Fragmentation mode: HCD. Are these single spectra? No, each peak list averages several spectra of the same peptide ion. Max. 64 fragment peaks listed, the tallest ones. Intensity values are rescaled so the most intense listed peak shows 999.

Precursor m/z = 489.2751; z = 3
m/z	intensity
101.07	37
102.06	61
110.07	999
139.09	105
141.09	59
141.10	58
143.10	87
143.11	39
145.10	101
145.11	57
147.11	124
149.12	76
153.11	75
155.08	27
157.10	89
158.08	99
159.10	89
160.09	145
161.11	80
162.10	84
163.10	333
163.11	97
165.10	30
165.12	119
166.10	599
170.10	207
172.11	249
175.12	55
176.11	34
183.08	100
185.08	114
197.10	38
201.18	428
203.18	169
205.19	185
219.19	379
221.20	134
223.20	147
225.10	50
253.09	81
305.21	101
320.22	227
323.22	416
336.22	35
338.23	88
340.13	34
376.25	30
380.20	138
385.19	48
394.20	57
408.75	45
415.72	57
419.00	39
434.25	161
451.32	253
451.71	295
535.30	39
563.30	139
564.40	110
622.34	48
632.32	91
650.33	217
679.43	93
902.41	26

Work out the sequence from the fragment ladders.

Neutral mass 1464.803 Da (precursor m/z 489.2751, 3+).

y ladder, starting at 19.018 for water plus a proton, read from the C-terminus:
y1 451.32: +432.30 = K(+304.21)
y2 564.40: +113.08 = L/I
y3 679.43: +115.03 = D
The last y ion falls 786.38 short of MH+, which corresponds to unidentified residues

Reading from the N-terminal end, the b series starts at a proton (1.007):
b1 434.25: +433.24 = E with the terminal +304.21
b2 563.30: +129.05 = E
b3 650.33: +87.03 = S
b5 902.41: +252.08 = a gap that fits D + H (order open)
Last b -> MH+ - H2O (whole peptide): 545.39 = a gap that fits K(+304.21) + L/I (order open)

Given the precursor mass, the b ion at 650.33 and the y ion at 679.43 break bonds that are 137.06 apart: H

Matched peptide: [iTRAQ8plex]-EESHDIK[iTRAQ8plex]. Calculated mass: 1464.803 Da. Note that the steps do not separate L from I.

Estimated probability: 0.99
Annotation:
m/z 102.06: imm(E)
m/z 110.07: imm(H)
m/z 305.21: intact tag
m/z 340.13: SHD internal
m/z 385.19: b4-H2O(2+)
m/z 394.20: b4(2+)
m/z 408.75: y4(2+)
m/z 434.25: b1
m/z 451.32: y1
m/z 451.71: b5(2+)
m/z 535.30: a2
m/z 563.30: b2
m/z 564.40: y2
m/z 622.34: a3
m/z 632.32: b3-H2O
m/z 650.33: b3
m/z 679.43: y3
m/z 902.41: b5